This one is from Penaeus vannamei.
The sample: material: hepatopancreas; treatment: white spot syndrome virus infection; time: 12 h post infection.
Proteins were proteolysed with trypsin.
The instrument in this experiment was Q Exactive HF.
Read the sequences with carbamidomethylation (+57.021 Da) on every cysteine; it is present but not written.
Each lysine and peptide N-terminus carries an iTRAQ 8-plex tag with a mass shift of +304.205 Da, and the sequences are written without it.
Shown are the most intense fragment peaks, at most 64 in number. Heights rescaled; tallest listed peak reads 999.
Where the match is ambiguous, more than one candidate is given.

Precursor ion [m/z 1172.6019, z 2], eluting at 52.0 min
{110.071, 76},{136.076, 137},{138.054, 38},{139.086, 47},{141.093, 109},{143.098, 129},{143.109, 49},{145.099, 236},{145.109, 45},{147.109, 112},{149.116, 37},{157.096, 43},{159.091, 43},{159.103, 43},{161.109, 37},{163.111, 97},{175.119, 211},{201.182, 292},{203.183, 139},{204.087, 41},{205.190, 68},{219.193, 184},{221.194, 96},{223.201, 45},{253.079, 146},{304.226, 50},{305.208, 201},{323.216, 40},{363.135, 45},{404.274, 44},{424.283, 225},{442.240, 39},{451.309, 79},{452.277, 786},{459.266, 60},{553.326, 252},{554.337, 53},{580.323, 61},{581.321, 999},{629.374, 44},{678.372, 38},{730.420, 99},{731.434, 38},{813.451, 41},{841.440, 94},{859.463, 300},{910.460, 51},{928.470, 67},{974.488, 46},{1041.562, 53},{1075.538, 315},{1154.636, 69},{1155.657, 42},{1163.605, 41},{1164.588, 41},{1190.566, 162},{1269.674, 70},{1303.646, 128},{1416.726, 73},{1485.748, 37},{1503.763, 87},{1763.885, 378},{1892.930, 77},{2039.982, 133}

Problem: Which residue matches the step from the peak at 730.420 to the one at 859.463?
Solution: The step is 129.043; glutamate (E) has residue mass 129.043 and matches it.

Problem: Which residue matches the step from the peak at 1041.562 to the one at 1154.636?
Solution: The residue matching the gap of 113.074 is leucine or isoleucine (L/I), residue mass 113.084.

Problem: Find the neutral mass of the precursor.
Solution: The calculation (m/z − 1.00728) × 2 returns 2343.189 Da.

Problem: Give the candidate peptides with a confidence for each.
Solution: FEPYSLIDTDETAVNAVR
Est. probability: 0.99

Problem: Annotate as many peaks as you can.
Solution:
| m/z | ion |
|---|---|
| 136.076 | imm(Y) |
| 175.119 | y1 |
| 424.283 | a1 |
| 442.240 | y4-NH3 |
| 452.277 | b1 |
| 459.266 | y4 |
| 553.326 | a2 |
| 581.321 | b2 |
| 629.374 | y6 |
| 678.372 | b3 |
| 730.420 | y7 |
| 841.440 | b4 |
| 859.463 | y8 |
| 910.460 | b5-H2O |
| 928.470 | b5 |
| 974.488 | y9 |
| 1041.562 | b6 |
| 1075.538 | y10 |
| 1154.636 | b7 |
| 1163.605 | precursor-H2O++ |
| 1190.566 | y11 |
| 1269.674 | b8 |
| 1303.646 | y12 |
| 1416.726 | y13 |
| 1485.748 | b10 |
| 1503.763 | y14 |
| 1763.885 | y16 |
| 1892.930 | y17 |

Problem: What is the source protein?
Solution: Vitelline membrane outer layer 1-like protein (C7M84_007385, A0A3R7M696), residues 2 to 19.

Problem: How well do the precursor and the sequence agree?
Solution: Calc. m/z 1172.6023, error -0.4 ppm.